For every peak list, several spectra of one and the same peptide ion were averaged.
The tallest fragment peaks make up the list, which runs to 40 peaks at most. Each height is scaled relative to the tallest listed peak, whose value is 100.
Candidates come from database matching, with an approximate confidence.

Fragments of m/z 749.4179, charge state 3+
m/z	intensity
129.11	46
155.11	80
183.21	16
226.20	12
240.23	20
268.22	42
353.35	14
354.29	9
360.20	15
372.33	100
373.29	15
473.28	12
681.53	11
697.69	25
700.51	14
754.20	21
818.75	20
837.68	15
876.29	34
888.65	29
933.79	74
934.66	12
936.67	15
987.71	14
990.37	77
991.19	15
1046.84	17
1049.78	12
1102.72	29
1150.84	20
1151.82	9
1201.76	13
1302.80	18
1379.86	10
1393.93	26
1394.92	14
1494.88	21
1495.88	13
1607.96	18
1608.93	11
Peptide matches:
1) GPILDDEINETIVRPLVPGAK, probability 0.99
Mods: none | Elemental formula: C100H168N26O32 | Matched intensity: 75% | Bond coverage: 14 of 20
Peak identities: y(4) 372.33, y(7) 681.53, y(8) 837.68, y(9) 936.67, y(10) 1049.78, y(11) 1150.84, y(13) 1393.93, y(13)++ 697.69, y(14)++ 754.20, y(15)++ 818.75, y(16)++ 876.29, y(17)++ 933.79, y(18)++ 990.37, y(19)++ 1046.84, b(2) 155.11, b(3) 268.22, b(16)++ 888.65, y(1)-H2O 129.11, a(3) 240.23, a(4) 353.35, y(4) 13C 373.29, y(11) 13C 1151.82, y(13) 13C 1394.92

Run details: Taxon: Zea mays. The fragments were produced by HCD. Low-resolution MS/MS; allow 0.5 m/z on fragment masses.